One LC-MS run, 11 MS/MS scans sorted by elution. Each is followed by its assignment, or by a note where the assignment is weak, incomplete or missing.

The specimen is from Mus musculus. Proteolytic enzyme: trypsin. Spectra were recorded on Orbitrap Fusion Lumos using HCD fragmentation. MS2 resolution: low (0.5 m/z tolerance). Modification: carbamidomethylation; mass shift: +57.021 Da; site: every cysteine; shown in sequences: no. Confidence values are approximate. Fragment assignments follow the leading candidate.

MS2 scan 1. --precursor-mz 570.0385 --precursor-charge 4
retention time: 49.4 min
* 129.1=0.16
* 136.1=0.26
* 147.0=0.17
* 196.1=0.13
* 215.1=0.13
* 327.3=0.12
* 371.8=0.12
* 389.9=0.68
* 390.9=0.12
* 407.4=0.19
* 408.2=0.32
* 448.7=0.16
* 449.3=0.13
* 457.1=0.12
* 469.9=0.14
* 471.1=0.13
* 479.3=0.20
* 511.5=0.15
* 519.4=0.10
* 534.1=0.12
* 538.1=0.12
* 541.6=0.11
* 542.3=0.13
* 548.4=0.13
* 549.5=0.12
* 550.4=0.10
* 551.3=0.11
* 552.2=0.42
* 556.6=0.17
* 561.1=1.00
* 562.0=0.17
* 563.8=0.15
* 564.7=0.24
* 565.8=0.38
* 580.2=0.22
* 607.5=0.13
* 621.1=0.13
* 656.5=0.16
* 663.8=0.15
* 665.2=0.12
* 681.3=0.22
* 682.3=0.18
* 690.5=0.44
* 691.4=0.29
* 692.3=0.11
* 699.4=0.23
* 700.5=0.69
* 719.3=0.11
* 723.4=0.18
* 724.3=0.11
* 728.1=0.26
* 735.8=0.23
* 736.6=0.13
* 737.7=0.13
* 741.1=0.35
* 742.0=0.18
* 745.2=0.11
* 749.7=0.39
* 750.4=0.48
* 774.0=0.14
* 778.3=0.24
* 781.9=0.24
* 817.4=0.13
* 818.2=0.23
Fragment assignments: 147.0 is y1 | 479.3 is y4 | 580.2 is y5 | 681.3 is y6 | 778.3 is y7 | 389.9 is y7++ | 774.0 is y14++ | 817.4 is y15++ | 607.5 is b10++ | 699.4 is b12++ | 749.7 is b13++ | 129.1 is y1-H2O | 690.5 is b12-H2O++ | 741.1 is b13-H2O++
Shortlist:
* QRETQSVDRLPSTPTTTACK via the M+1 peak - 98%
PTMs: only the fixed ones
Matched intensity: 27%
From protein: La-related protein 4B (Larp4b, Q6A0A2)
Residues: 617-636
Organism: Mus musculus

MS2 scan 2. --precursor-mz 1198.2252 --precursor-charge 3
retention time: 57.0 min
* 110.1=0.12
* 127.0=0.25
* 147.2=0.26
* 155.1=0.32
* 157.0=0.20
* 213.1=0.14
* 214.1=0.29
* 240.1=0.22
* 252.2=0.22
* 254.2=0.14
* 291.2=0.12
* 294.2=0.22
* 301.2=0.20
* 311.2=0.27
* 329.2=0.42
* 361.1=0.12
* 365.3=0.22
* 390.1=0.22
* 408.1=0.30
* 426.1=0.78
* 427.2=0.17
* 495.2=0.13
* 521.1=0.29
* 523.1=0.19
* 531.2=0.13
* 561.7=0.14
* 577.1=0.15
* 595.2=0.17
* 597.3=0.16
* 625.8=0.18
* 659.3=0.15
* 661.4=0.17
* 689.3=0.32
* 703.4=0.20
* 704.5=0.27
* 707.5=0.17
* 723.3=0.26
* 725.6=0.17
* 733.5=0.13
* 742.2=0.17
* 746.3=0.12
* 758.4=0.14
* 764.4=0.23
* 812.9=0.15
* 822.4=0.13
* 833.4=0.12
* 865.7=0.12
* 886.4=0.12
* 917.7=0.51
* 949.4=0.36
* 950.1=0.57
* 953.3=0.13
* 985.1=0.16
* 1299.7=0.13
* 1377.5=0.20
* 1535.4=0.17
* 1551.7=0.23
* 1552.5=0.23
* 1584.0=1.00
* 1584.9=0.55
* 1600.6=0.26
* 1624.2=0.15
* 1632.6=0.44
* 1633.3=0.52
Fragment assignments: 147.2 is y1 | 294.2 is y2 | 365.3 is y3 | 595.2 is y5 | 723.3 is y6 | 822.4 is y7 | 1377.5 is y14 | 865.7 is y17++ | 949.4 is y19++ | 985.1 is y20++ | 704.5 is y22+++ | 1535.4 is y34++ | 1584.0 is y35++ | 1632.6 is y36++ | 329.2 is b4 | 426.1 is b5 | 523.1 is b6 | 707.5 is b8 | 764.4 is b9 | 157.0 is b2-H2O | 214.1 is b3-H2O | 311.2 is b4-H2O | 408.1 is b5-H2O | 746.3 is b9-H2O | 833.4 is b10-H2O | 301.2 is a4 | 495.2 is a6 | 689.3 is b8-H2O or y14++ | 110.1 is immonium H | 427.2 is b5 13C
Shortlist:
* SSGPPPPSGSSGSEAAAGAAAPASQHPATGTGAVQTEAM[+15.9949]K via the M+1 peak - 90%
PTMs: oxidation on M39
Matched intensity: 52%

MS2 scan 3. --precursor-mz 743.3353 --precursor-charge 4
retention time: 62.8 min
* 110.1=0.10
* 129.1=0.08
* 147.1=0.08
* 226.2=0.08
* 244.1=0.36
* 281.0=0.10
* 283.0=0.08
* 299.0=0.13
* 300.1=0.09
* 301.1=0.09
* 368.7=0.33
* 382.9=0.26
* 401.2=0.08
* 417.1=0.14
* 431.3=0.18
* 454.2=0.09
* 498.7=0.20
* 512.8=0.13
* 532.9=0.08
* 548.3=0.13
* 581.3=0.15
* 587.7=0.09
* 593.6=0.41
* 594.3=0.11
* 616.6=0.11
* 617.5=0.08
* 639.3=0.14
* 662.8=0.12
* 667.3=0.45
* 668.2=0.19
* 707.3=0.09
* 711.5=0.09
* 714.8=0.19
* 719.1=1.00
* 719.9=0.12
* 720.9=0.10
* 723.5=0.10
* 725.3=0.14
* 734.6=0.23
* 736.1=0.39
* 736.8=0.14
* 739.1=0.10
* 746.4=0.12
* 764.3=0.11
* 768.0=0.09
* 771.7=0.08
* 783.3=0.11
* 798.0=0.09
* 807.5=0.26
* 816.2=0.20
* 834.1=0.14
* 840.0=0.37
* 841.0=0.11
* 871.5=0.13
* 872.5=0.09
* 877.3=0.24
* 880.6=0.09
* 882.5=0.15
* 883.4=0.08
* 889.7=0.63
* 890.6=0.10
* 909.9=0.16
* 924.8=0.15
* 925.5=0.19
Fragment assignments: 147.1 is y1 | 244.1 is y2 | 454.2 is y4 | 639.3 is y6 | 889.7 is y16++ | 593.6 is y16+++ | 924.8 is y17++ | 736.1 is y20+++ | 840.0 is b21+++ | 129.1 is y1-H2O | 226.2 is y2-H2O | 417.1 is b3-H2O | 581.3 is b4-NH3 | 667.3 is b5-H3PO4 | 764.3 is b6-H3PO4 | 382.9 is b6-H3PO4++ | 431.3 is b7-H3PO4++ | 512.8 is b8-H3PO4++ | 548.3 is b9-H3PO4++ or b13+++ | 719.1 is precursor-H3PO4++++ | 739.1 is precursor-H2O++++ | 110.1 is immonium H | 668.2 is b5-H3PO4 13C
Shortlist:
* YRDYS[+79.9663]PPYAPSHQQYSSSHNAPLPK - 90%
PTMs: phosphorylation on S5
Matched intensity: 52%
From protein: Zinc finger CCCH domain-containing protein 4 (Zc3h4, Q6ZPZ3)
Residues: 155-179
Organism: Mus musculus

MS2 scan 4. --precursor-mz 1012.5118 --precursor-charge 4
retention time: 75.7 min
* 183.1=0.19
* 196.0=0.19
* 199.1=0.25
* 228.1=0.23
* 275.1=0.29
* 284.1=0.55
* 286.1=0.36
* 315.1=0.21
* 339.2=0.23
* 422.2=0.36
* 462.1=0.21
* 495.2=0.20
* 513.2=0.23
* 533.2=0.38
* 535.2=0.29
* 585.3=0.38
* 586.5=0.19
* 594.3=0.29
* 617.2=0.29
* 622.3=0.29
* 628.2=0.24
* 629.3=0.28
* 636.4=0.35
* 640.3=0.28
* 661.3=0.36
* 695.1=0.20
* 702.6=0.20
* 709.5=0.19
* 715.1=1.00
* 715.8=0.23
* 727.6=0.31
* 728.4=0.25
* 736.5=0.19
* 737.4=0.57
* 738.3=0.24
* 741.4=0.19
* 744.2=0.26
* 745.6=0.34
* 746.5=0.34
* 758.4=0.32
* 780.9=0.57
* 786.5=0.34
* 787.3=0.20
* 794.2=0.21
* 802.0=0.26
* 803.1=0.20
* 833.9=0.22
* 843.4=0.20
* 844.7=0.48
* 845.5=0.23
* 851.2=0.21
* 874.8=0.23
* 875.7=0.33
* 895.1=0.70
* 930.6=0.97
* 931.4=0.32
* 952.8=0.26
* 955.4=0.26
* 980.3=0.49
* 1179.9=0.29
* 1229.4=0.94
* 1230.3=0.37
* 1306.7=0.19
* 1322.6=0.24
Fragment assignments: 462.1 is y4 | 533.2 is y5 | 661.3 is y6 | 758.4 is y14++ | 794.2 is y15++ | 844.7 is y16++ | 895.1 is y17++ | 930.6 is y18++ | 980.3 is y19++ | 744.2 is y22+++ | 1179.9 is y23++ | 1229.4 is y24++ | 1322.6 is y26++ | 640.3 is b6 | 741.4 is b7 | 183.1 is b2-H2O | 284.1 is b3-H2O | 622.3 is b6-H2O | 715.1 is y13++ or y21+++
Shortlist:
* LSTPLQTNCTASESVVQSPSVATTASPATKEQIKAGEEK via the M+1 peak - 90%
PTMs: only the fixed ones
Matched intensity: 40%
From protein: Aminoacyl tRNA synthase complex-interacting multifunctional protein 1 (Aimp1, P31230)
Residues: 82-120
Organism: Mus musculus

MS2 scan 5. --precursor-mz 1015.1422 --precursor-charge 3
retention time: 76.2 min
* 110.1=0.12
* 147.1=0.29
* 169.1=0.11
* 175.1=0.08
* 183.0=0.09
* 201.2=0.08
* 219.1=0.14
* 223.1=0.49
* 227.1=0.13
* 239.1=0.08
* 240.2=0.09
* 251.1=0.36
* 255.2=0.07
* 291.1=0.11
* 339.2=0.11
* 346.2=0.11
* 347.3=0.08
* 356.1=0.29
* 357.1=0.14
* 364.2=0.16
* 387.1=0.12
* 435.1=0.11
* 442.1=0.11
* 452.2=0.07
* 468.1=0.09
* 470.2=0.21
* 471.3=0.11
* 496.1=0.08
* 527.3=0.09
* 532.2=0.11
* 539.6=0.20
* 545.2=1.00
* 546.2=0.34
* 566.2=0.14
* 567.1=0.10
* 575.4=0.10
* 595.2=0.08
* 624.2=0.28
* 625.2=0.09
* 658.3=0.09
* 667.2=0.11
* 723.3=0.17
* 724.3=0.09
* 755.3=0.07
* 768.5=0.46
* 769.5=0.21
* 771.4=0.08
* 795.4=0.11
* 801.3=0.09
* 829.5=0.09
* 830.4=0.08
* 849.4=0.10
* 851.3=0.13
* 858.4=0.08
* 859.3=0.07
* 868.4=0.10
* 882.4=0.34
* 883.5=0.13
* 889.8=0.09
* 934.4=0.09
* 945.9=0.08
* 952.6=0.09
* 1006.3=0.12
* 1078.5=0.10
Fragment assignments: 175.1 is y1 | 667.2 is y5 | 795.4 is y6 | 882.4 is y7 | 1078.5 is y9 | 575.4 is y10++ | 768.5 is y14++ | 945.9 is y17++ | 239.1 is b2 | 496.1 is b5 | 624.2 is b6 | 723.3 is b7 | 851.3 is b8 | 952.6 is b9 | 934.4 is b9-H2O | 829.5 is b16-H2O++ | 110.1 is immonium H | 625.2 is b6 13C | 724.3 is b7 13C | 883.5 is y7 13C
Shortlist:
* THADAQVQTEAPEEPAAM[+15.9949]APVSQYDTLR via the M+1 peak - 98%
PTMs: oxidation on M18
Matched intensity: 29%
From protein: Cytoplasmic dynein 2 intermediate chain 2 (Dync2i2, Q5U4F6)
Residues: 81-108
Organism: Mus musculus

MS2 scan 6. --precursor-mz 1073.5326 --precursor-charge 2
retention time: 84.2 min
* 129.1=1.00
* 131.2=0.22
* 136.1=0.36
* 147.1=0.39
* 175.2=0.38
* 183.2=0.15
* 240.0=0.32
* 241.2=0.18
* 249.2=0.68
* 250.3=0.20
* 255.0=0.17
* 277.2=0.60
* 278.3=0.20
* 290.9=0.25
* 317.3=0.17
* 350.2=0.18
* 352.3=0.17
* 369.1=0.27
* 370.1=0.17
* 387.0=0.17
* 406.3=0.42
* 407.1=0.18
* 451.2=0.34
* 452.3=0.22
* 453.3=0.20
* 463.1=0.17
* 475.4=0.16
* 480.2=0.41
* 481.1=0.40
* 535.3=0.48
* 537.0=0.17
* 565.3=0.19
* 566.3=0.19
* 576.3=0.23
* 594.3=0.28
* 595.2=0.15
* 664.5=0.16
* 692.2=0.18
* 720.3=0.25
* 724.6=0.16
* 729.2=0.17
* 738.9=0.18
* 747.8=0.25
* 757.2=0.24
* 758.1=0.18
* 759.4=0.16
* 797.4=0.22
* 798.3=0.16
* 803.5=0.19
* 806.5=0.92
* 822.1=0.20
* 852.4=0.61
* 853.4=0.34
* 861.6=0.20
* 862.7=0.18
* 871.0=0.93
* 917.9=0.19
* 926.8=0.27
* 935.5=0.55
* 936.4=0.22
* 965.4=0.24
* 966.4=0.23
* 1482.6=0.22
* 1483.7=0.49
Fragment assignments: 175.2 is y1 | 451.2 is y3 | 852.4 is y6 | 965.4 is y7 | 1482.6 is y12 | 277.2 is b2 | 406.3 is b3 | 535.3 is b4 | 720.3 is b6 | 861.6 is y14-H2O++ | 803.5 is b7-H2O | 249.2 is a2 | 692.2 is y5 or a6 | 853.4 is y6 13C
Shortlist:
* YLEEKGTTEEICQIYLR via the M+1 peak - 95%
PTMs: only the fixed ones
Matched intensity: 27%
From protein: Eukaryotic translation initiation factor 3 subunit C (Eif3c, Q8R1B4)
Residues: 487-503
Organism: Mus musculus

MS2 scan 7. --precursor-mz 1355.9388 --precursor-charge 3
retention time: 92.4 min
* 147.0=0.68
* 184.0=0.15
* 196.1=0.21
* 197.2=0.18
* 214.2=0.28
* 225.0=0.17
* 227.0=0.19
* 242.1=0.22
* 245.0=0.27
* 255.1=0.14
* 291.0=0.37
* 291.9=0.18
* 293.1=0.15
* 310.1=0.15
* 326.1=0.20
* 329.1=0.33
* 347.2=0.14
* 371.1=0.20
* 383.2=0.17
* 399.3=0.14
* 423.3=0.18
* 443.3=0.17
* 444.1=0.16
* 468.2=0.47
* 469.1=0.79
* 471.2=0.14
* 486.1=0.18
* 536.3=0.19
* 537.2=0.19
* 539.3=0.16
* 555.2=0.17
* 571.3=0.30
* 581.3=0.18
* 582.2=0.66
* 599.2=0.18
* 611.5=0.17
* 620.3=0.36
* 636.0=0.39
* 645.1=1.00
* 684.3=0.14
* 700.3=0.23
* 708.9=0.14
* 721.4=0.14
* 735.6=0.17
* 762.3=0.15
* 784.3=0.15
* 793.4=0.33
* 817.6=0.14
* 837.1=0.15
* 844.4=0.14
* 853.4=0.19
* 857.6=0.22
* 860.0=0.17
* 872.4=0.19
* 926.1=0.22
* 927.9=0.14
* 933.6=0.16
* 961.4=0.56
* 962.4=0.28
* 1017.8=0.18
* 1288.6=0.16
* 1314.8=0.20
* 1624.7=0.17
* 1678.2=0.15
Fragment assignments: 620.3 is y5 | 961.4 is y8 | 1288.6 is y11 | 645.1 is y11++ | 242.1 is b2 | 371.1 is b3 | 486.1 is b4 | 599.2 is b5 | 245.0 is y2-NH3 | 225.0 is b2-NH3 | 468.2 is b4-H2O | 469.1 is b4-NH3 | 581.3 is b5-H2O | 582.2 is b5-NH3 | 214.2 is a2 | 571.3 is a5 | 684.3 is a6 | 872.4 is a8 | 962.4 is y8 13C
Shortlist:
* QLEDILSTYCVDNNQGGPAEEGAQGEPTEPEDTEKSR via the M+2 peak - 85%
* something unlisted - 15%
PTMs: only the fixed ones
Matched intensity: 43%
From protein: Alpha-taxilin (Txlna, Q6PAM1)
Residues: 77-113
Organism: Mus musculus

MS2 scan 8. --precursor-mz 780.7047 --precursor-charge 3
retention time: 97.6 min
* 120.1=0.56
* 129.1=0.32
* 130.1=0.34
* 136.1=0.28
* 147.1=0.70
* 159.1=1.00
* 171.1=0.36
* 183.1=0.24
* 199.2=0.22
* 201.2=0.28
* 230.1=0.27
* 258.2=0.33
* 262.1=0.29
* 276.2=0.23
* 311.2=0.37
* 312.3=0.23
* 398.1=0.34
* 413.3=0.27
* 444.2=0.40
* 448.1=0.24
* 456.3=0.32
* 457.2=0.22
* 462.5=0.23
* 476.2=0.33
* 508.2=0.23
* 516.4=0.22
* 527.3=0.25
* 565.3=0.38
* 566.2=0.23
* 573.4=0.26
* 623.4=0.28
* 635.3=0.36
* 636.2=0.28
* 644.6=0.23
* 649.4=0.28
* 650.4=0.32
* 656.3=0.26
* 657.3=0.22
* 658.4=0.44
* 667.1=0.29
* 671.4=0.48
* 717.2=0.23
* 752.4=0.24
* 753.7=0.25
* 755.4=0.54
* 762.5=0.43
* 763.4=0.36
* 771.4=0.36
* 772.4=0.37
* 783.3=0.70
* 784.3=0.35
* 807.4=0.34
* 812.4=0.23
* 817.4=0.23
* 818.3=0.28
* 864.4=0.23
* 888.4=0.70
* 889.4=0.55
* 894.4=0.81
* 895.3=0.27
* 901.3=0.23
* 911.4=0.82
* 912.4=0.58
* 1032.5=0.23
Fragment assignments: 147.1 is y1 | 276.2 is y2 | 476.2 is y4 | 623.4 is y5 | 783.3 is y6 | 911.4 is y7 | 456.3 is y7++ | 527.3 is b4 | 656.3 is b5 | 755.4 is b6 | 812.4 is b7 | 508.2 is b9++ | 565.3 is b10++ | 658.4 is b11++ | 1032.5 is b17++ | 129.1 is y1-H2O | 649.4 is b11-H2O++ | 120.1 is immonium F | 159.1 is immonium W | 784.3 is y6 13C | 912.4 is y7 13C
Shortlist:
* LERQEVGSDDWIQCFSIEK via the M+1 peak - 99%
PTMs: only the fixed ones
Matched intensity: 40%
From protein: Obscurin-like protein 1 (Obsl1, D3YYU8)
Residues: 553-571
Organism: Mus musculus

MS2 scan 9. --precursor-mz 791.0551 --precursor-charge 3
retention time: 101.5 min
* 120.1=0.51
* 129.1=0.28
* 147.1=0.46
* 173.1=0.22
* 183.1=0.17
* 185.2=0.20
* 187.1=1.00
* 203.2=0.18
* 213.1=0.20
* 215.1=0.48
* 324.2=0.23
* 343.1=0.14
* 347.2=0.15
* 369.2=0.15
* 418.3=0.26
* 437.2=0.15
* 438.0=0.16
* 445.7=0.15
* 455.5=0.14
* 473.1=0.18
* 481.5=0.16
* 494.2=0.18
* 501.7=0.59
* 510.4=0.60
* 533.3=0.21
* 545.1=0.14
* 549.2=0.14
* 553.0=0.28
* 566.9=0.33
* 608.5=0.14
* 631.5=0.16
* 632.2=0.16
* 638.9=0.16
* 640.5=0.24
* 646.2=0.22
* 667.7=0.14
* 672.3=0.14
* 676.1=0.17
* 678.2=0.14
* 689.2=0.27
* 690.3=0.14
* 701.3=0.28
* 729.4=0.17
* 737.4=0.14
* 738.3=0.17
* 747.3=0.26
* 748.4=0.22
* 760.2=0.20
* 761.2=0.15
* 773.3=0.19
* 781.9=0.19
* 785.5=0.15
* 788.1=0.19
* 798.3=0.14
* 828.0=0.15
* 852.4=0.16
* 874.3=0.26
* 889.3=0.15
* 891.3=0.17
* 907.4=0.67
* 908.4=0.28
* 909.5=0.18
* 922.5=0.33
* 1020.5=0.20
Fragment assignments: 147.1 is y1 | 418.3 is y4 | 533.3 is y5 | 747.3 is y7 | 907.4 is y8 | 1020.5 is y9 | 437.2 is b4 | 891.3 is b9 | 510.4 is b11++ | 566.9 is b12++ | 640.5 is b13++ | 760.2 is b8-NH3 | 874.3 is b9-NH3 | 501.7 is b11-H2O++ or b11-NH3++ | 646.2 is b6-NH3 or y6 | 729.4 is y7-H2O or y21+++ | 120.1 is immonium F | 908.4 is y8 13C
Shortlist:
* QGHNPEGGNAGLFALCTLDGTLK via the M+1 peak - 99%
PTMs: only the fixed ones
Matched intensity: 38%
From protein: KICSTOR complex protein ITFG2 (Itfg2, Q91WI7)
Residues: 263-285
Organism: Mus musculus

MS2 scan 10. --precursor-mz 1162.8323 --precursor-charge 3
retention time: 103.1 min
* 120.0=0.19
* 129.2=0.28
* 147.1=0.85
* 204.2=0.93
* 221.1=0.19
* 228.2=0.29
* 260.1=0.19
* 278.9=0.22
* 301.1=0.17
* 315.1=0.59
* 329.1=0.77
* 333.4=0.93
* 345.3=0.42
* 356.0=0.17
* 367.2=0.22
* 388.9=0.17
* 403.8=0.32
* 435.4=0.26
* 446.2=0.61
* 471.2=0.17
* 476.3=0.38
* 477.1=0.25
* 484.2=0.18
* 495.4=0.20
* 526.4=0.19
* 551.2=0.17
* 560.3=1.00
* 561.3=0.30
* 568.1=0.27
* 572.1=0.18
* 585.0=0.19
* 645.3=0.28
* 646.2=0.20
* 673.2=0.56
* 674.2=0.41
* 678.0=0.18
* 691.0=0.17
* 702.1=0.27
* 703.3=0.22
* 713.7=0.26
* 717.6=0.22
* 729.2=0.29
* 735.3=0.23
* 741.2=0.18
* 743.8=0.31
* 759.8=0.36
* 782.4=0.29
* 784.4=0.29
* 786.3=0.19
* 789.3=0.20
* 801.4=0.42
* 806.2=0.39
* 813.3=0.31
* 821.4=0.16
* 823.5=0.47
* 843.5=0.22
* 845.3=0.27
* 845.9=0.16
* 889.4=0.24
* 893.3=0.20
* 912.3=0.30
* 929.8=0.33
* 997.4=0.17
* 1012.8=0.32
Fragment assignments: 147.1 is y1 | 204.2 is y2 | 333.4 is y3 | 446.2 is y4 | 560.3 is y5 | 673.2 is y6 | 801.4 is y7 | 806.2 is b7 | 893.3 is b8 | 129.2 is y1-H2O | 784.4 is y7-NH3 | 789.3 is b7-NH3 | 315.1 is b3-H2O or y3-H2O | 120.0 is immonium F | 561.3 is y5 13C
Shortlist:
* DGCSEQESQPCAFIGIGNSDQEM[+15.9949]QQLNLEGK via the M+1 peak - 70%
* DGCSEQESQPCAFIGIGN[+0.9840]SDQEM[+15.9949]QQLNLEGK - 10%
* something unlisted - 20%

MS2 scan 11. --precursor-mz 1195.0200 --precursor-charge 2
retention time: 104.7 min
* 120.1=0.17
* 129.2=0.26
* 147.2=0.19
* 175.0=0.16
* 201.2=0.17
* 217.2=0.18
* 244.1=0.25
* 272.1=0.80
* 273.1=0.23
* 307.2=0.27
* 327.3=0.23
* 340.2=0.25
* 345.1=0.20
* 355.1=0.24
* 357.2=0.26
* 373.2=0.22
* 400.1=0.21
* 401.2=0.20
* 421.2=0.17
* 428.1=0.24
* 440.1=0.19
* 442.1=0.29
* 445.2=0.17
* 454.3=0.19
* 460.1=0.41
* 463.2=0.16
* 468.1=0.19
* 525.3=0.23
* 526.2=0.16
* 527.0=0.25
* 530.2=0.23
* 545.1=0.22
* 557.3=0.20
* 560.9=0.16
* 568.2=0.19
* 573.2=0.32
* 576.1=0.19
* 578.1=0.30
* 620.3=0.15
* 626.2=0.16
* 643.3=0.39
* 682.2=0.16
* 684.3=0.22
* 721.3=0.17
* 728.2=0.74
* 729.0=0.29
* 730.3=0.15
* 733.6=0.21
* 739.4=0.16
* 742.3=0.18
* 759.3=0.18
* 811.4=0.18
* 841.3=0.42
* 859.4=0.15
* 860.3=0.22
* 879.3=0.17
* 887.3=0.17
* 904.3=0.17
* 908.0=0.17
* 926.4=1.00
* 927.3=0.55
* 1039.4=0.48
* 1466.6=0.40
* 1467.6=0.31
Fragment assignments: 307.2 is y2 | 454.3 is y3 | 568.2 is y4 | 728.2 is y5 | 841.3 is y6 | 1039.4 is y8 | 1466.6 is y12 | 345.1 is b3 | 460.1 is b4 | 573.2 is b5 | 759.3 is b7 | 442.1 is b4-H2O | 684.3 is b6-H2O | 742.3 is b7-NH3 | 904.3 is b8-H2O | 545.1 is a5 | 120.1 is immonium F | 729.0 is y5 13C | 1467.6 is y12 13C
Shortlist:
* SEQDLEGYPGCLPTICNFCK via the M+1 peak - 99%
PTMs: only the fixed ones
Matched intensity: 34%
From protein: Nanos homolog 2 (Nanos2, P60322)
Residues: 46-65
Organism: Mus musculus